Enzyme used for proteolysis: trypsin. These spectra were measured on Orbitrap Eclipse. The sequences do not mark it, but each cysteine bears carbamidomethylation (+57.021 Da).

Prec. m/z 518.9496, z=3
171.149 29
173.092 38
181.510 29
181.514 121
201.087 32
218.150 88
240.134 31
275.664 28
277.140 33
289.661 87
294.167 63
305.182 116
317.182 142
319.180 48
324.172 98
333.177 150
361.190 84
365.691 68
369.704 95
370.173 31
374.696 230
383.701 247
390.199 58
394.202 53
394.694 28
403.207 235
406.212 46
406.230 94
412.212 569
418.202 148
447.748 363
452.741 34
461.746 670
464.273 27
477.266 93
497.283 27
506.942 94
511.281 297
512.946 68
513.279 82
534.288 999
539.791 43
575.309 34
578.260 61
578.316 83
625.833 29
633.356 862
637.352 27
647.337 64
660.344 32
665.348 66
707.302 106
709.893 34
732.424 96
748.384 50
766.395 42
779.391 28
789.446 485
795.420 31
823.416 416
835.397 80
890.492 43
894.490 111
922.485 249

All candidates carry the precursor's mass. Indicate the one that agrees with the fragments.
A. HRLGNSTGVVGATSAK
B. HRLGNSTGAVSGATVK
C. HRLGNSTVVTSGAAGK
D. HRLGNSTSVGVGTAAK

HRLGNSTGVVGATSAK (A). b and y ions matched to peaks: 26 for A, 13 for B, 10 for C and 11 for D.

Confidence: 0.99
Annotation: y6 534.288 | y7 633.356 | b9++ 461.746 | b8++ 412.212 | y9 789.446 | b8 823.416 | b10++ 511.281 | b9 922.485 | b7++ 383.701 | b8-H2O++ 403.207 | b7-H2O++ 374.696 | b6++ 333.177 | y7++ 317.182 | y3 305.182 | a9 894.490 | b6-H2O++ 324.172 | y8 732.424 | y4 406.230 | y5 477.266 | y2 218.150 | b5++ 289.661 | b5 578.316 | p-NH3+++ 513.279 | p-H2O+++ 512.946 | b6 665.348 | b6-H2O 647.337 | b2 294.167 | b7-H2O 748.384 | b11++ 539.791 | y10 890.492 | b7 766.395 | int AT 173.092 | b9-H2O++ 452.741 | b12++ 575.309 | b2-NH3 277.140 | b14-H2O++ 660.344 | a8 795.420 | b13++ 625.833 | a6 637.352 | b4 464.273